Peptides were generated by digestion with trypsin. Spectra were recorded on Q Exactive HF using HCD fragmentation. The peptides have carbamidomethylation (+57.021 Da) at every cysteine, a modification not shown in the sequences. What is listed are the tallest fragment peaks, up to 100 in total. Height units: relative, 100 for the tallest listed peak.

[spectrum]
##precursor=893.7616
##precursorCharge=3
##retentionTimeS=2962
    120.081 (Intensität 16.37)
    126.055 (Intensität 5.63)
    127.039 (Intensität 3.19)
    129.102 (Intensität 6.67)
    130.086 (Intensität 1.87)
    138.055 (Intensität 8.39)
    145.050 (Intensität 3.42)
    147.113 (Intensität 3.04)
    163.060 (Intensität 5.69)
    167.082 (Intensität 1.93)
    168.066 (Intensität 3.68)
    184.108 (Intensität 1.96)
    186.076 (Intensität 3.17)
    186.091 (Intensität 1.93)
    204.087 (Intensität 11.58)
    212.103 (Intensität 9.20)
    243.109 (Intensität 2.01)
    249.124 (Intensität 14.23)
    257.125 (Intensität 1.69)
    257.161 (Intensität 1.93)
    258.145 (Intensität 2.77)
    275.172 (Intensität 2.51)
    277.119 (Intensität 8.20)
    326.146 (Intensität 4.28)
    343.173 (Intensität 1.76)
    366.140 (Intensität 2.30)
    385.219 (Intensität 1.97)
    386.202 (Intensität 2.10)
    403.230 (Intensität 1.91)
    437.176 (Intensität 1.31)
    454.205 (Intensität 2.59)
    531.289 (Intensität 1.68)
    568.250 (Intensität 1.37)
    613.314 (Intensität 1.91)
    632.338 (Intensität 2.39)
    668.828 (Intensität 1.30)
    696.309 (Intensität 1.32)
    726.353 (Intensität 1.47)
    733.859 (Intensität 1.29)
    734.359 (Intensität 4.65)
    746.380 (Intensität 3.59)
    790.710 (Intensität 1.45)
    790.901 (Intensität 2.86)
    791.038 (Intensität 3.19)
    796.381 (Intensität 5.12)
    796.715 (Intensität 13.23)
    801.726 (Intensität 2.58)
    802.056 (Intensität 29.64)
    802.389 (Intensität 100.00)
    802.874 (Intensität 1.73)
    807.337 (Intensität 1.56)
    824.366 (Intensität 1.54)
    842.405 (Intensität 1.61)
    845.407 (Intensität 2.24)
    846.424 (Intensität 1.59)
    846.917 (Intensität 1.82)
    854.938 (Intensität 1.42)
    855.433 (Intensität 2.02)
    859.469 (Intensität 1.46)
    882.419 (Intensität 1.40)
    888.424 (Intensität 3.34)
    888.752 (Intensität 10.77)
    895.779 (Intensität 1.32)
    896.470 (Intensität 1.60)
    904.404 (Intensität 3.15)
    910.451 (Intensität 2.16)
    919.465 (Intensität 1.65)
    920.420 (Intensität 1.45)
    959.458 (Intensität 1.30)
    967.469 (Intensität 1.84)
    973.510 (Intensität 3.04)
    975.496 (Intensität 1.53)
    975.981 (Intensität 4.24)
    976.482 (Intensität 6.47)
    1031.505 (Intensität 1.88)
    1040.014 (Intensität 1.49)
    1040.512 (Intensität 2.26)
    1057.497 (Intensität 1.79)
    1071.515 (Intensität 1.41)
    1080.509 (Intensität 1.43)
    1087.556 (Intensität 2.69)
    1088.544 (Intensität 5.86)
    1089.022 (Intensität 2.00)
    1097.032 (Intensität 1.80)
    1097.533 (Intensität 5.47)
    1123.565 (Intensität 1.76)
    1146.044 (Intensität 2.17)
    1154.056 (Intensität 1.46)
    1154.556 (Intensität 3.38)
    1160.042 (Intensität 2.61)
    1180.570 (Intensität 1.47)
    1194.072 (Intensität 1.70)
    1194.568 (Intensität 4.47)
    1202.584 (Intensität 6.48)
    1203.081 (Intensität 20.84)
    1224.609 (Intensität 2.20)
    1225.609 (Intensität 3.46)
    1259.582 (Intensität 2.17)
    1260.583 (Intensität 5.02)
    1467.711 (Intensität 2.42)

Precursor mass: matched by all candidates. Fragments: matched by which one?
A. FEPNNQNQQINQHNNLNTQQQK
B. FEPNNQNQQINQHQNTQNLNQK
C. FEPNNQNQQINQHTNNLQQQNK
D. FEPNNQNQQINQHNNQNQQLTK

The answer is FEPNNQNQQINQHNNLNTQQQK, option A. Matched b and y ions stand at 12 for A, 8 for B, 8 for C and 8 for D.

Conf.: confident
Fragment ions: 120.081 = imm. F | 129.102 = y1-H2O | 130.086 = y1-NH3 | 147.113 = y1 | 249.124 = a2 | 257.161 = y2-H2O | 258.145 = y2-NH3 | 275.172 = y2 | 277.119 = b2 | 385.219 = y3-H2O | 386.202 = y3-NH3 | 403.230 = y3 | 531.289 = y4 | 632.338 = y5 | 733.859 = y12^2+ | 746.380 = y6 | 801.726 = y20^3+ | 859.469 = y7 | 973.510 = y8 | 1087.556 = y9 | 1224.609 = y10